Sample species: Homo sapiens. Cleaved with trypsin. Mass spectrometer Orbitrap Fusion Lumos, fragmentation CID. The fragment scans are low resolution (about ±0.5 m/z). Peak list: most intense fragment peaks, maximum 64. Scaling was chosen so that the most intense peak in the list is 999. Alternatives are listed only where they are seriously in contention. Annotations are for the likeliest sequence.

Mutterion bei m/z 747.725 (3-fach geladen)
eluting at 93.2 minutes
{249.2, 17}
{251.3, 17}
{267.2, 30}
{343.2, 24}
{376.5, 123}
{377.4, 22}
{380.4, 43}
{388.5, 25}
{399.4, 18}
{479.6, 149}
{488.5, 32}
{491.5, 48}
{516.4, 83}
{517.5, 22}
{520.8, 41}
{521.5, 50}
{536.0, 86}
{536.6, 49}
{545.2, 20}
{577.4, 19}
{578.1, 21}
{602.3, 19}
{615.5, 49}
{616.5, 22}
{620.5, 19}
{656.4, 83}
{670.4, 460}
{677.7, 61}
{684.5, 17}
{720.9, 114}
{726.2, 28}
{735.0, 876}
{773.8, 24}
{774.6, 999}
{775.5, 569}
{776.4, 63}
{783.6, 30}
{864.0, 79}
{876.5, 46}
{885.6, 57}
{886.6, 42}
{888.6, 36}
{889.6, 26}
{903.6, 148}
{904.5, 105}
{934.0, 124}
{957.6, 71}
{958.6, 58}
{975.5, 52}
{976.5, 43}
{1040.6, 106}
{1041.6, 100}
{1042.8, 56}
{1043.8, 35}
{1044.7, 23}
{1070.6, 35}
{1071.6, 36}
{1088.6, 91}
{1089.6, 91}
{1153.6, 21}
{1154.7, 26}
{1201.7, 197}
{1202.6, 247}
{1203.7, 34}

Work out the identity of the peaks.
- y(1), 376.5
- y(2), 491.5
- y(3), 620.5
- y(5), 774.6
- y(6), 903.6
- y(7), 1040.6
- y(7)++, 520.8
- y(8), 1153.6
- b(3), 516.4
- b(4), 615.5
- b(6), 888.6
- b(7), 975.5
- b(8), 1088.6
- b(9), 1201.7
- b(10)++, 670.4
- y(6)-H2O, 885.6
- b(7)-H2O, 957.6
- b(8)-H2O++, 536.0
- y(1) iso1, 377.4
- b(3) iso1, 517.5
- b(4) iso1, 616.5
- b(6) iso1, 889.6
- y(6) iso1, 904.5

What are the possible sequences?
* [TMT6plex]-NGDVC[Carbamidomethyl]ISILHEPGEDK[TMT6plex] [confident]

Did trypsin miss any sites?
There are none.